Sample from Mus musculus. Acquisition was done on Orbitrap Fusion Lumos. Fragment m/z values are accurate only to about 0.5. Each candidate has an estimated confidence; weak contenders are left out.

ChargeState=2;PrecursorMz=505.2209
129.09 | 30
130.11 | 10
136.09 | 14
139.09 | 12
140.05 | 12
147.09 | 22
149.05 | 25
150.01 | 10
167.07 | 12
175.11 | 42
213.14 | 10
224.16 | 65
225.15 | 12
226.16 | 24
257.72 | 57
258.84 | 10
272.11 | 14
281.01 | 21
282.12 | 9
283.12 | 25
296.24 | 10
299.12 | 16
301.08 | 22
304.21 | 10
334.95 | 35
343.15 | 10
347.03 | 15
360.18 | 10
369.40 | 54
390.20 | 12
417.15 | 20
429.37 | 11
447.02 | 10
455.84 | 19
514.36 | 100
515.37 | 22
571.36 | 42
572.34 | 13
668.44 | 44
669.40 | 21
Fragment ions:
175.11  y1
334.95  b6(2+)
369.40  b7-H3PO4(2+)
571.36  b5
572.34  b5 isotope
668.44  b6
669.40  b6 isotope
Rank 1: KEEPSPS(+79.97)R
Conf.: tentative, 55%
Runners-up: KEEPS(+79.97)PSR - speculative, 35%
Too few site-determining ions to place the modification firmly.
From protein: Adenylyl cyclase-associated protein 2 (Cap2, Q9CYT6) | Species: Mus musculus | Precursor neutral mass: 1008.427 Da